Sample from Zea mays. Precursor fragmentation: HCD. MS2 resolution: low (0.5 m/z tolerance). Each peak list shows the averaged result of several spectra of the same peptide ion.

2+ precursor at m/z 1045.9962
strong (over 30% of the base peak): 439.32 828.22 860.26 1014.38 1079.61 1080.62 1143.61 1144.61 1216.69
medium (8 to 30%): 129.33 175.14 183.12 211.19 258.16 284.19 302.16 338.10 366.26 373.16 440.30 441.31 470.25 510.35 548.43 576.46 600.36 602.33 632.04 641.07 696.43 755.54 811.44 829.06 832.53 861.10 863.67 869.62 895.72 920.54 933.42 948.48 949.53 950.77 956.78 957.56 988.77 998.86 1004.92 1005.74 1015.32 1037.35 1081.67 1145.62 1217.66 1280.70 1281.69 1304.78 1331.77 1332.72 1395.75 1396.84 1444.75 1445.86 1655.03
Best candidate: DGEAPILDHPITFAEM[Oxidation]YR [99%]
Molecular formula: C93H139N23O30S
Calculated mass: 2089.9779 Da
Intensity explained: 38%
Bonds covered: 11 of 17
Residues the ladder does not order: G2-E3, P10-I11, F13-M16
Interpreted peaks: {"y1": 175.14, "y2": 338.10, "y6": 832.53, "y7": 933.42, "y9": 1143.61, "y10": 1280.70, "y10 2+": 641.07, "y11": 1395.75, "y14 2+": 860.26, "y15 2+": 895.72, "y17 2+": 988.77, "b3": 302.16, "b4": 373.16, "b5": 470.25, "b7": 696.43, "b8": 811.44, "b9": 948.48, "y10-H2O 2+": 632.04, "b3-H2O": 284.19, "a9": 920.54, "p-H2O 2+": 1037.35, "b9 M+1": 949.53, "y9 M+1": 1144.61, "y10 M+1": 1281.69, "y11 M+1": 1396.84}